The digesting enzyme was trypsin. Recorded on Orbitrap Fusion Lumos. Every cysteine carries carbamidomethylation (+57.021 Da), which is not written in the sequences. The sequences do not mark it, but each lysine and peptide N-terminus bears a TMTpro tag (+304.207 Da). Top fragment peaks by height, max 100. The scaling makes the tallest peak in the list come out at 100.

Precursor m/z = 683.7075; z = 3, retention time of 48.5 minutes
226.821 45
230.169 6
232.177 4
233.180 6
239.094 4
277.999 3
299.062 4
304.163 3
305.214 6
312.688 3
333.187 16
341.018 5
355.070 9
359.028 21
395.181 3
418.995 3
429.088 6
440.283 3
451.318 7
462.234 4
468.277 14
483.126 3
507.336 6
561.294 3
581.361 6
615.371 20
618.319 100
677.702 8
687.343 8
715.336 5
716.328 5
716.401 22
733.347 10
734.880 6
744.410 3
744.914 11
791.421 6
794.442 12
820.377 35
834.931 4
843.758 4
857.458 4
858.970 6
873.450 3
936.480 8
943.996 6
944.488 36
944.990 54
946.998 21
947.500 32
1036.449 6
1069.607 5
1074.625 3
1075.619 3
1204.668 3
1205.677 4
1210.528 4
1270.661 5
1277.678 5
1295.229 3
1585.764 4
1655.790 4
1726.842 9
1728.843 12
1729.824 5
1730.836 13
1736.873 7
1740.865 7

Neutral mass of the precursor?
Taking the proton mass 1.00728 off the m/z and then multiplying by 3 gives 2048.101 Da.

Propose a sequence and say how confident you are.
YLKTDSN(deam)GVESAR (99%)

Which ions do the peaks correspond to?
whole tag = 305.214; y(3) = 333.187; a(1) = 440.283; y(4) = 462.234; b(1) = 468.277; b(3)(2+) = 507.336; y(5) = 561.294; b(2) = 581.361; b(5)(2+) = 615.371; y(6) = 618.319; p-H2O(3+) = 677.702; y(7)-H2O = 715.336; b(7)(2+) = 716.401; y(7) = 733.347; y(11)(2+) = 734.880; b(8)(2+) = 744.914; y(12)(2+) = 791.421; b(9)(2+) = 794.442; y(8) = 820.377; b(10)(2+) = 858.970; y(10) = 1036.449

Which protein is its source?
YdiY protein (ydiY, Q6MRC5), residues 67 to 79.

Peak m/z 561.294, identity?
The peak at m/z 561.294 is y(5): the last 5 residues (VESAR), charge 1+.

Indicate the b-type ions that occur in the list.
b1, b2, b3, b5, b7, b8, b9 and b10.